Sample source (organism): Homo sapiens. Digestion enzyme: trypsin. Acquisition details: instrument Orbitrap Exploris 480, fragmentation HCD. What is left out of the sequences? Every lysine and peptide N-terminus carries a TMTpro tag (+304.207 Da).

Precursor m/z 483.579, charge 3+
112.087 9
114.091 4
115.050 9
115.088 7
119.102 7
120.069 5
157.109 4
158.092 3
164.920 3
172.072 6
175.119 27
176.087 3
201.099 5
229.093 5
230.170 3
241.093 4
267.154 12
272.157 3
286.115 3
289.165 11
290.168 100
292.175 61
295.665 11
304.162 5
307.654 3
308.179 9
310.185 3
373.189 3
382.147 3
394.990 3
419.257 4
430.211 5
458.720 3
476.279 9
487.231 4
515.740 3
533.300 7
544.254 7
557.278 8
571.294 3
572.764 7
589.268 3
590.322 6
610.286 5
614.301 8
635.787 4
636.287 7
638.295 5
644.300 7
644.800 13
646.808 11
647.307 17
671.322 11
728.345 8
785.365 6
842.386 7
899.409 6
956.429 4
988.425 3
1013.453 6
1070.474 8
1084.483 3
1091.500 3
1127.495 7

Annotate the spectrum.
immonium R-NH3: 112.087
y1-H2O: 157.109
y1-NH3: 158.092
GGG internal: 172.072
y1: 175.119
GGGG internal: 229.093
y2: 304.162
y6-NH3^2: 307.654
y8^2: 373.189
b2: 419.257
y10^2: 430.211
y11^2: 458.720
b3: 476.279
y12^2: 487.231
y13^2: 515.740
b4: 533.300
y14^2: 544.254
y5-NH3: 557.278
b5: 590.322
y6-NH3: 614.301
y7-NH3: 671.322
y8-NH3: 728.345
y9-NH3: 785.365
y10-NH3: 842.386
y11-NH3: 899.409
y12-NH3: 956.429
y13-NH3: 1013.453
y14-NH3: 1070.474

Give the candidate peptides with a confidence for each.
GGGGGGGGGGGGRER (confidence 99%)

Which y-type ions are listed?
y1, y2, y8, y10, y11, y12, y13 and y14.

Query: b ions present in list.
b2, b3, b4 and b5.